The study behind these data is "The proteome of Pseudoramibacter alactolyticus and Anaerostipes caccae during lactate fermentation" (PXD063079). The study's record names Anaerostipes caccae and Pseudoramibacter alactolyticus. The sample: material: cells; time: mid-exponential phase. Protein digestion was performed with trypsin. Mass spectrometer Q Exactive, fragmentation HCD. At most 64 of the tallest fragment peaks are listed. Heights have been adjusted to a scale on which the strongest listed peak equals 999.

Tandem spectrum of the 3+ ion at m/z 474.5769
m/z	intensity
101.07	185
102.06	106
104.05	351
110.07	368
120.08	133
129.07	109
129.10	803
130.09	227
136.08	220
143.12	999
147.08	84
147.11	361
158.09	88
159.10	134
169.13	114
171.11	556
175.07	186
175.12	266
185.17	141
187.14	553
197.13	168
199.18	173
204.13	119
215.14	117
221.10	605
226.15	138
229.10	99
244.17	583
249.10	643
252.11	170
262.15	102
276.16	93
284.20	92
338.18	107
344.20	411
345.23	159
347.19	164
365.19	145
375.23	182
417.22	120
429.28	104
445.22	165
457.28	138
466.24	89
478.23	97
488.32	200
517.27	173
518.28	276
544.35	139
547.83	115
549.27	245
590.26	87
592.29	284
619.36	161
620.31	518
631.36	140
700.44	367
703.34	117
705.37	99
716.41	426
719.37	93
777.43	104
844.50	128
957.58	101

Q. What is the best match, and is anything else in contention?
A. MNKSELVAAMAEK, high, 99%

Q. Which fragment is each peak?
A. 147.11 = y1, 276.16 = y2, 347.19 = y3, 478.23 = y4, 549.27 = y5, 620.31 = y6, 719.37 = y7, 590.26 = b5, 703.34 = b6, 129.10 = y1-H2O, 130.09 = y1-NH3, 102.06 = E immonium, 104.05 = M immonium
Probable co-eluting peptide: TLNHLKPMLLSR, 3+, precursor 474.95. Ions: 175.12 = y1, 215.14 = b2, 262.15 = y2, 375.23 = y3, 466.24 = b4, 488.32 = y4, 619.36 = y5, 716.41 = y6